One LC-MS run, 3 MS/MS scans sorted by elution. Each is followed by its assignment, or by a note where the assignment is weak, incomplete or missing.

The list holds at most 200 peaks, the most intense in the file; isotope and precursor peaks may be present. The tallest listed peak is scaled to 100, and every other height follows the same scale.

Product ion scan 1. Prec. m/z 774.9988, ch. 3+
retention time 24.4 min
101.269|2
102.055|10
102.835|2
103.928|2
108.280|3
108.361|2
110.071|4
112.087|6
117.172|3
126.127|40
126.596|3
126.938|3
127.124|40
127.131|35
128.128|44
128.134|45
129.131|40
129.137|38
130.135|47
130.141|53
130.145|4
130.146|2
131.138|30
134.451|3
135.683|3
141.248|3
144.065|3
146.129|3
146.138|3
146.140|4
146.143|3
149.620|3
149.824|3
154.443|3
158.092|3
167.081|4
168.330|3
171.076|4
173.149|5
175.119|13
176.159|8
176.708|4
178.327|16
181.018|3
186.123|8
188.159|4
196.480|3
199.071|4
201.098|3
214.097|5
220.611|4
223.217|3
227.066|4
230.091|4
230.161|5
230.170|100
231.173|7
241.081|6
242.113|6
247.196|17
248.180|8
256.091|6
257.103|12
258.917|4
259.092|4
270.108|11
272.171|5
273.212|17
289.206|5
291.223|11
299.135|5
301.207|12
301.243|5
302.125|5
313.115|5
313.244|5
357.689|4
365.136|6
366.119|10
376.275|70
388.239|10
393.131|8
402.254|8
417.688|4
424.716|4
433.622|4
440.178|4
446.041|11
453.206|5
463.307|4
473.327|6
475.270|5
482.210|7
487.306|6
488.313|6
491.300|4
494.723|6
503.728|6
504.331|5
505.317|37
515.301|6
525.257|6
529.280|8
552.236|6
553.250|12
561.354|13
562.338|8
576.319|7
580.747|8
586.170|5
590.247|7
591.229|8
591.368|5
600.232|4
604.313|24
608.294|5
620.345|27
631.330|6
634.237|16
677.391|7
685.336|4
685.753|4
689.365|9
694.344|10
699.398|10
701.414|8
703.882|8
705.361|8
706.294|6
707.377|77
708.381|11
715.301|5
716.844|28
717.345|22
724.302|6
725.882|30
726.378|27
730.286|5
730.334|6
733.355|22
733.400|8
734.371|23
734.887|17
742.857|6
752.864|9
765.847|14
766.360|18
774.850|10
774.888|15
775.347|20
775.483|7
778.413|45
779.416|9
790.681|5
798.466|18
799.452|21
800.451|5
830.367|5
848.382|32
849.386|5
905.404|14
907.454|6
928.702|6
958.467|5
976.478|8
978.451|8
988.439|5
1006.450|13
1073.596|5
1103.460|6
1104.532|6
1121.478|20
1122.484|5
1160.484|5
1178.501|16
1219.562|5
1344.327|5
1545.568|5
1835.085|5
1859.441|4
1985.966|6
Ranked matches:
1) (+229.16)-ASSEEDGTN(+0.98)GAS(+79.97)EASDEK(+229.16) [0.90]
Ions assigned: 102.055 is immonium E | 126.127 is tag reporter | 127.124 is tag reporter | 127.131 is tag reporter | 128.128 is tag reporter | 128.134 is tag reporter | 129.131 is tag reporter | 129.137 is tag reporter | 130.135 is tag reporter | 130.141 is tag reporter | 130.145 is tag reporter | 130.146 is tag reporter | 131.138 is tag reporter | 230.170 is tag ion | 231.173 is tag ion 13C | 241.081 is internal EE-H2O | 259.092 is internal EE | 273.212 is a1 | 301.207 is b1 | 376.275 is y1 | 388.239 is b2 | 475.270 is b3 | 487.306 is y2-H2O | 505.317 is y2 | 576.319 is a4 | 604.313 is b4 | 620.345 is y3 | 689.365 is y4-H2O | 705.361 is a5 | 707.377 is y4 | 708.381 is y4 13C | 733.355 is b5 | 778.413 is y5 | 779.416 is y5 13C | 830.367 is b6-H2O | 848.382 is b6 | 849.386 is b6 13C | 905.404 is b7 | 907.454 is y6 | 976.478 is y7-H3PO4 | 978.451 is a8 | 988.439 is b8-H2O | 1006.450 is b8 | 1103.460 is b9-H2O | 1104.532 is y9-H3PO4 | 1121.478 is b9 | 1122.484 is b9 13C | 1160.484 is b10-H2O | 1178.501 is b10 | 1219.562 is y10-H3PO4 | 1545.568 is b13

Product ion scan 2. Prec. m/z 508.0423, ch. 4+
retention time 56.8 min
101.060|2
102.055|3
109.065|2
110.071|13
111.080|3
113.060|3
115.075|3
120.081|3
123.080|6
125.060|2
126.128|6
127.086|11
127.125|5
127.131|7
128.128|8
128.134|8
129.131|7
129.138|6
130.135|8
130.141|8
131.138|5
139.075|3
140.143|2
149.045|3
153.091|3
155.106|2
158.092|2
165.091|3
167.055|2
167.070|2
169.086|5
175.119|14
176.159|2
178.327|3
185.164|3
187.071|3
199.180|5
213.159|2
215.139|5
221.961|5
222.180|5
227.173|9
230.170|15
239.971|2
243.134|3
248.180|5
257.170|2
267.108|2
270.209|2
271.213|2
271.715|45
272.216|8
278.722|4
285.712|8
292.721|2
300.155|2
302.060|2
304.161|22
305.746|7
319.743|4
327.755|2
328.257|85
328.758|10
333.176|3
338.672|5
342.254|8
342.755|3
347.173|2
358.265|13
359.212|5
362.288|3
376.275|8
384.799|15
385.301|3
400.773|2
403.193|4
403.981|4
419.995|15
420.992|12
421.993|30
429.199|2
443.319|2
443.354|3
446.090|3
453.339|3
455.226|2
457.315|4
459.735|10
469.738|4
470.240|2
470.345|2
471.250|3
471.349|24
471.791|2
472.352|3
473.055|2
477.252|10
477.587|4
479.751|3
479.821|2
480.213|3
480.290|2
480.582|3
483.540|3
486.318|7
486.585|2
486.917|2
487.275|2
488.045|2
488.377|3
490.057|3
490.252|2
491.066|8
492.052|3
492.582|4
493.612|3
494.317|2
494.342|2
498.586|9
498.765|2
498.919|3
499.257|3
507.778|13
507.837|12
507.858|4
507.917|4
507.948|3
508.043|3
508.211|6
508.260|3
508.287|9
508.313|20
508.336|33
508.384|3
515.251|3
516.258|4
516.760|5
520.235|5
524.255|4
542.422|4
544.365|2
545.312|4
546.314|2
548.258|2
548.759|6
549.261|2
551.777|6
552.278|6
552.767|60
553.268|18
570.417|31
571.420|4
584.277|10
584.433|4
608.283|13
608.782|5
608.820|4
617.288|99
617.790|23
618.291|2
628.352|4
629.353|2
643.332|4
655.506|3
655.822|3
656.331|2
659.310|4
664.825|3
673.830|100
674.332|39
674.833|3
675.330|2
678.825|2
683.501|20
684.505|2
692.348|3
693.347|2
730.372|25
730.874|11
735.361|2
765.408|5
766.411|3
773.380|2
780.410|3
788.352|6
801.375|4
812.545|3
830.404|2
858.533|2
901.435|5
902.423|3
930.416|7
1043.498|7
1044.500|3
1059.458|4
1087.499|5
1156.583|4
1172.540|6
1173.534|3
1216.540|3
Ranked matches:
1) K(+229.16)LVILEGELERSEER [0.98]
Ions assigned: 102.055 is immonium E | 126.128 is tag reporter | 127.125 is tag reporter | 127.131 is tag reporter | 128.128 is tag reporter | 128.134 is tag reporter | 129.131 is tag reporter | 129.138 is tag reporter | 130.135 is tag reporter | 130.141 is tag reporter | 131.138 is tag reporter | 158.092 is y1-NH3 | 175.119 is y1 | 185.164 is internal LV-CO | 187.071 is internal EG | 213.159 is internal LV | 215.139 is internal LE-CO | 227.173 is b2-H2O^2 | 230.170 is tag ion | 243.134 is internal LE | 285.712 is b3^2 | 300.155 is internal LEG | 304.161 is y2 | 338.672 is y5^2 | 342.254 is b4^2 | 342.755 is b4^2 13C | 403.193 is y6^2 | 429.199 is internal LEGE | 443.354 is a2 | 453.339 is b2-H2O | 459.735 is y7^2 | 471.349 is b2 | 472.352 is b2 13C | 508.043 is p^4 | 515.251 is y8-H2O^2 | 520.235 is y4 | 524.255 is y8^2 | 542.422 is a3 | 552.767 is y9^2 | 553.268 is y9^2 13C | 570.417 is b3 | 571.420 is b3 13C | 608.283 is y10-H2O^2 | 608.782 is y10-H2O^2 13C | 617.288 is y10^2 | 617.790 is y10^2 13C | 618.291 is y10^2 13C2 | 655.506 is a4 | 659.310 is y5-NH3 | 664.825 is y11-H2O^2 | 673.830 is y11^2 | 674.332 is y11^2 13C | 674.833 is y11^2 13C2 | 675.330 is y11^2 13C3 | 683.501 is b4 | 684.505 is b4 13C | 730.372 is y12^2 | 730.874 is y12^2 13C | 788.352 is y6-NH3 | 901.435 is y7-NH3 | 1087.499 is y9-NH3 | 1216.540 is y10-NH3

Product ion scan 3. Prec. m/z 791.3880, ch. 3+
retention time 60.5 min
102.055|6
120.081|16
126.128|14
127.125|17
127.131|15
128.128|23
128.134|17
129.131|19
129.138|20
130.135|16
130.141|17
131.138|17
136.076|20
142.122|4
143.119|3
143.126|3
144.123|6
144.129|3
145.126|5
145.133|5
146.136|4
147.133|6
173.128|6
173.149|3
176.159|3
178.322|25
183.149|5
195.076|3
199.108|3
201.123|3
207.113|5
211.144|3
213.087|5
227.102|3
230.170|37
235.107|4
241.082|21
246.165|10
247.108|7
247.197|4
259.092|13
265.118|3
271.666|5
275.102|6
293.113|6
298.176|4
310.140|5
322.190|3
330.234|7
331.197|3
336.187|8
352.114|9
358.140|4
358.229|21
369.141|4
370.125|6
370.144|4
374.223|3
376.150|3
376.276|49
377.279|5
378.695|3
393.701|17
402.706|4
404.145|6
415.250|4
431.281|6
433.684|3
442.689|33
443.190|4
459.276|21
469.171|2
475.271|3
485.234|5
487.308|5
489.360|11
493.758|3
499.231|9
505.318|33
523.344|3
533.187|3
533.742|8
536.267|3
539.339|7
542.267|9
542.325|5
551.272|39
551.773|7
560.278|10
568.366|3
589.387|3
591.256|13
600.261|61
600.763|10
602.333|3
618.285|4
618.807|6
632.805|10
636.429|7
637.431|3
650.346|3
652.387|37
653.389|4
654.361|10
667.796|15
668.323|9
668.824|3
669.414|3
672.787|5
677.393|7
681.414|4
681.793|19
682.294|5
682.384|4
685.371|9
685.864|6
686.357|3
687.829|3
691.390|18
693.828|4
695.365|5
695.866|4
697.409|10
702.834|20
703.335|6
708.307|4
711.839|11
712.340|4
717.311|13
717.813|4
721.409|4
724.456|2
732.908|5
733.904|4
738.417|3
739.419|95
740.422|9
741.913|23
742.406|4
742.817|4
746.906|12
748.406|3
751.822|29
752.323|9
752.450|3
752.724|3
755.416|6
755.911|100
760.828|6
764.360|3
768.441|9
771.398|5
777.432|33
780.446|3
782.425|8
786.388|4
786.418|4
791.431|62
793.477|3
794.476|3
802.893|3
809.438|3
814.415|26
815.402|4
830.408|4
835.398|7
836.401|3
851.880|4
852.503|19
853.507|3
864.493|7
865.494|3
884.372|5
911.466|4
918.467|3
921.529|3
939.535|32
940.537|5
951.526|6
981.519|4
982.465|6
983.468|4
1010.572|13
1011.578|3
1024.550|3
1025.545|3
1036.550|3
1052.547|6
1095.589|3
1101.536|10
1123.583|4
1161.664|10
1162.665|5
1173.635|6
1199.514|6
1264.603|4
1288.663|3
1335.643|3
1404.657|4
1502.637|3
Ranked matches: no peptide assigned

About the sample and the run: Organism(s): Mus musculus. Experimental condition: strain: C57BL/6J; material: quadriceps muscle; extract: TiO2 phosphopeptide enrichment (acetyl-lysine flow-through); sex: female; mixed groups: young, aged, aged + Corylin, pooled reference. The digesting enzyme was trypsin. What were the spectra measured on? Orbitrap Fusion Lumos.